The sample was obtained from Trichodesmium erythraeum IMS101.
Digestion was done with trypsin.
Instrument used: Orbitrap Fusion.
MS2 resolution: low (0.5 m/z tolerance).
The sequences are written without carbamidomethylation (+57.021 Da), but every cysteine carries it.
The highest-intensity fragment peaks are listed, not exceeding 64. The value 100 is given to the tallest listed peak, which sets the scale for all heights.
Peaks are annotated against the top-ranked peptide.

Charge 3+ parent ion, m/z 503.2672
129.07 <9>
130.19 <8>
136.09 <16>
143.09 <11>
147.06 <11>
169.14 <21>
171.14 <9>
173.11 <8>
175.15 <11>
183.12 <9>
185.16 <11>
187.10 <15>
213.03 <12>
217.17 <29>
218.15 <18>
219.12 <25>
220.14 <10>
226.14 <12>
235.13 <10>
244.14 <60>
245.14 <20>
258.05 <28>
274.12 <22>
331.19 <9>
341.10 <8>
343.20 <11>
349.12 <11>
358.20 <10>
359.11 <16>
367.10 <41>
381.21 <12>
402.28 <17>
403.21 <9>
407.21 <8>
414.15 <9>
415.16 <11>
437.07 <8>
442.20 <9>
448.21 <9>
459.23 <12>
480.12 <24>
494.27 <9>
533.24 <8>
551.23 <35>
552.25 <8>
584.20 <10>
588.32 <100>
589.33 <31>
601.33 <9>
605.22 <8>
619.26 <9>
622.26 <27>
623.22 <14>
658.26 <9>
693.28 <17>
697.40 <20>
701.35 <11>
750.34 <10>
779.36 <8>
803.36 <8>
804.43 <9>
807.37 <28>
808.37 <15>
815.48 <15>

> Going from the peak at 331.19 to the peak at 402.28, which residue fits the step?
The interval measures 71.09 and matches alanine (A), residue mass 71.04.

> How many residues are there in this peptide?
Length: 16 residues.

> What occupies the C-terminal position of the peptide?
K (lysine).

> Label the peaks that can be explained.
147.06 [y1 +K], 218.15 [y2 +A], 331.19 [y3 +I], 402.28 [y4 +A], 588.32 [y6 +GE], 701.35 [y7 +I], 815.48 [y9 +GG], 367.10 [b3 +DNH], 551.23 [b5 +IA], 622.26 [b6 +A], 693.28 [b7 +A], 750.34 [b8 +G], 807.37 [b9 +G], 129.07 [y1-H2O], 213.03 [b2-NH3], 349.12 [b3-H2O], 533.24 [b5-H2O], 605.22 [b6-NH3], 552.25 [b5 iso1], 623.22 [b6 iso1], 808.37 [b9 iso1]

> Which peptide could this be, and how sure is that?
#1 DNHIAAAGGIGEAIAK (near certain)

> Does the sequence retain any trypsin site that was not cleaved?
Zero missed sites.